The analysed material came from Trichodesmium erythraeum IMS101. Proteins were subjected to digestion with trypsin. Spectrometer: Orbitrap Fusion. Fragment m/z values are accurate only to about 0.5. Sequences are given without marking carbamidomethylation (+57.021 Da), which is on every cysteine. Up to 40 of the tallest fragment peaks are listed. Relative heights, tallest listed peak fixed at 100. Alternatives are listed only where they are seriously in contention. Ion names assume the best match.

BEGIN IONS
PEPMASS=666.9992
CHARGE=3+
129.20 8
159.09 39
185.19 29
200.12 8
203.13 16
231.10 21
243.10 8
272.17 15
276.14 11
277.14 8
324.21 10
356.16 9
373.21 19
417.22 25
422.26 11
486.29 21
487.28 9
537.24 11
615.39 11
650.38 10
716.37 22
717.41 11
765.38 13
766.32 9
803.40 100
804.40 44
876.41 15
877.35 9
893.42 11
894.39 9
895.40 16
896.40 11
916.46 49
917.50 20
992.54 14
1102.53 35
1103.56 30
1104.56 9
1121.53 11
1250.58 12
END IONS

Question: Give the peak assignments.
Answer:
m/z 422.26: y3
m/z 537.24: y4
m/z 650.38: y5
m/z 765.38: y6
m/z 893.42: y7
m/z 992.54: y8
m/z 1121.53: y9
m/z 1250.58: y10
m/z 876.41: y7-17
m/z 185.19: a2
m/z 766.32: y6 13C
m/z 877.35: y7-17 13C

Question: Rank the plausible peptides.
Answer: LVNQM[Oxidation]FEEVQDLDFKK
Posterior probability: 99%

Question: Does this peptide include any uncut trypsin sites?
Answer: Cleavage was missed after K15, for a total of 1.

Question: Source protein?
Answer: Uncharacterized protein (Tery_2343, Q112L1), residues 210 to 225.

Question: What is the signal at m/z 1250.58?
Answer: The signal at m/z 1250.58 corresponds to y10, namely the last 10 residues (EEVQDLDFKK), charge 1+.

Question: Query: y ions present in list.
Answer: y3, y4, y5, y6, y7, y8, y9 and y10.